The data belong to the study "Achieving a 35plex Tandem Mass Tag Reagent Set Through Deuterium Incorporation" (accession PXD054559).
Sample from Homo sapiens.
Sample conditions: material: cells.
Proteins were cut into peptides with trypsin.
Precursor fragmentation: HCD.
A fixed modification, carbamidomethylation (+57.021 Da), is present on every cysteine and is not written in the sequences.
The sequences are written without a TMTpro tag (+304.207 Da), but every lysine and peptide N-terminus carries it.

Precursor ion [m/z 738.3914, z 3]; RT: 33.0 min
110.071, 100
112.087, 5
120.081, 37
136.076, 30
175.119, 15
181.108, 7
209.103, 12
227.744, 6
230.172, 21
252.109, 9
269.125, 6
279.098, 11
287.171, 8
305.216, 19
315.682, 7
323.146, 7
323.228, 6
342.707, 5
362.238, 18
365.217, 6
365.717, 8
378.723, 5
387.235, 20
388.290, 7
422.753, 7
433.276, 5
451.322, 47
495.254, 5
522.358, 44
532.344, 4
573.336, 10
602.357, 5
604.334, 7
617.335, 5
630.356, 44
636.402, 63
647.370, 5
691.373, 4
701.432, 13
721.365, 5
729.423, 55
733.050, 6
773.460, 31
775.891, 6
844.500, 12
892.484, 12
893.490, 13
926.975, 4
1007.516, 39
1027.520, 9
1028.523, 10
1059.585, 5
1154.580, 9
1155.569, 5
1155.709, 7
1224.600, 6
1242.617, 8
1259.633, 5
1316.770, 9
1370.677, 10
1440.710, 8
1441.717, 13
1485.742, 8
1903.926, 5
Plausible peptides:
1. GPNGVYDFSQAHNAK [high]
Modified residues: only the fixed ones
Formula: C86[13C]14H151N23[15N]4O29
Bonds covered: 12 of 14
Source protein: Melanoma-associated antigen D1 (MAGED1, Q9Y5V3)
Organism: Homo sapiens
Measured neutral mass: 2212.152 Da
Identified fragments:
110.071, 100 [immonium H]
112.087, 5 [unassigned]
120.081, 37 [immonium F]
136.076, 30 [immonium Y]
175.119, 15 [unassigned]
181.108, 7 [int(AH-CO)]
209.103, 12 [int(AH)]
227.744, 6 [unassigned]
230.172, 21 [unassigned]
252.109, 9 [int(HN)]
269.125, 6 [int(PNG)]
279.098, 11 [int(YD)]
287.171, 8 [unassigned]
305.216, 19 [tag ion]
315.682, 7 [unassigned]
323.146, 7 [int(AHN)]
323.228, 6 [unassigned]
342.707, 5 [unassigned]
362.238, 18 [b1]
365.217, 6 [unassigned]
365.717, 8 [unassigned]
378.723, 5 [y4-NH3++]
387.235, 20 [y4++]
388.290, 7 [unassigned]
422.753, 7 [y5++]
433.276, 5 [unassigned]
451.322, 47 [y1]
495.254, 5 [unassigned]
522.358, 44 [y2]
532.344, 4 [unassigned]
573.336, 10 [b3]
602.357, 5 [a4]
604.334, 7 [unassigned]
617.335, 5 [unassigned]
630.356, 44 [b4]
636.402, 63 [y3]
647.370, 5 [unassigned]
691.373, 4 [unassigned]
701.432, 13 [a5]
721.365, 5 [unassigned]
729.423, 55 [b5]
733.050, 6 [unassigned]
773.460, 31 [y4]
775.891, 6 [unassigned]
844.500, 12 [y5]
892.484, 12 [b6]
893.490, 13 [b6 isotope]
926.975, 4 [unassigned]
1007.516, 39 [b7]
1027.520, 9 [unassigned]
1028.523, 10 [unassigned]
1059.585, 5 [y7]
1154.580, 9 [b8]
1155.569, 5 [unassigned]
1155.709, 7 [unassigned]
1224.600, 6 [b9-NH3]
1242.617, 8 [unassigned]
1259.633, 5 [unassigned]
1316.770, 9 [unassigned]
1370.677, 10 [unassigned]
1440.710, 8 [b11]
1441.717, 13 [b11 isotope]
1485.742, 8 [unassigned]
1903.926, 5 [unassigned]